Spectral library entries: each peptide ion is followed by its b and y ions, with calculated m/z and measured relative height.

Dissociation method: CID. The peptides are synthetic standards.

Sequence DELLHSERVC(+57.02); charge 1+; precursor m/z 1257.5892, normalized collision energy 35
(434.218 6) "y_3+"
(563.261 2) "y_4+"
(608.304 5) "b_5+"
(650.293 3) "y_5+"
(695.336 4) "b_6+"
(787.352 4) "y_6+"
(824.378 4) "b_7+"
(900.436 3) "y_7+"
(980.480 39) "b_8+"
(1013.520 38) "y_8+"
(1079.548 24) "b_9+"
(1142.562 100) "y_9+"

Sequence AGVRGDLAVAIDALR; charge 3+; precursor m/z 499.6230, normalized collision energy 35
(175.119 2) "y_1+"
(288.203 8) "y_2+"
(294.179 10) "y_5++"
(329.698 20) "y_6++"
(335.188 1) "b_7++"
(359.240 14) "y_3+"
(370.706 16) "b_8++"
(379.232 28) "y_7++"
(384.235 4) "b_4+"
(414.751 2) "y_8++"
(420.240 75) "b_9++"
(455.759 100) "b_10++"
(474.267 78) "y_4+"
(512.301 31) "b_11++"
(569.814 15) "b_12++"
(587.351 79) "y_5+"
(605.333 17) "b_13++"
(658.388 69) "y_6+"
(661.875 12) "b_14++"
(669.368 4) "b_7+"
(740.405 42) "b_8+"
(757.457 9) "y_7+"
(839.473 21) "b_9+"
(910.510 19) "b_10+"

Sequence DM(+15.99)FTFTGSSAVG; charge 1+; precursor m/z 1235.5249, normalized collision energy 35
(578.278 4) "y_7+"
(725.346 4) "y_8+"
(759.302 6) "b_6+"
(816.323 3) "b_7+"
(903.355 10) "b_8+"
(973.463 4) "y_10+"
(990.387 9) "b_9+"
(1061.424 33) "b_10+"
(1120.498 6) "y_11+"
(1160.493 100) "b_11+"

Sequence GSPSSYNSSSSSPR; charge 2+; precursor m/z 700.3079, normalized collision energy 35
(272.172 3) "y_2+"
(359.204 3) "y_3+"
(446.236 3) "y_4+"
(533.268 5) "y_5+"
(579.241 2) "b_6+"
(620.300 5) "y_6+"
(628.281 100) "y_12++"
(707.332 4) "y_7+"
(821.375 8) "y_8+"
(867.348 1) "b_9+"
(984.438 6) "y_9+"
(1041.412 2) "b_11+"
(1071.470 5) "y_10+"
(1128.444 3) "b_12+"
(1158.502 1) "y_11+"

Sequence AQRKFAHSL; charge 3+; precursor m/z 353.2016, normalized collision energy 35
(132.102 7) "y_1+"
(219.134 24) "y_2+"
(242.653 5) "b_4++"
(287.653 5) "y_5++"
(316.187 7) "b_5++"
(420.235 100) "b_7++"
(427.230 5) "y_4+"
(429.751 12) "y_7++"
(463.751 73) "b_8++"
(484.299 7) "b_4+"
(493.780 5) "y_8++"
(574.298 5) "y_5+"

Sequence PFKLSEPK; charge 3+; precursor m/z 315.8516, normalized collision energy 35
(147.113 6) "y_1+"
(187.108 1) "y_3++"
(230.624 3) "y_4++"
(244.166 100) "y_2+"
(245.128 19) "b_2+"
(287.166 5) "y_5++"
(351.695 56) "b_6++"
(373.223 6) "b_3+"
(400.221 13) "b_7++"
(424.747 71) "y_7++"
(460.240 9) "y_4+"
(486.307 3) "b_4+"
(573.324 10) "y_5+"

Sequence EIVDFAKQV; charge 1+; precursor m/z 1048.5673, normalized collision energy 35
(374.240 14) "y_3+"
(445.277 10) "y_4+"
(457.229 5) "b_4+"
(592.345 22) "y_5+"
(604.298 12) "b_5+"
(675.335 56) "b_6+"
(707.372 18) "y_6+"
(803.430 19) "b_7+"
(806.441 10) "y_7+"
(919.525 7) "y_8+"
(931.488 100) "b_8+"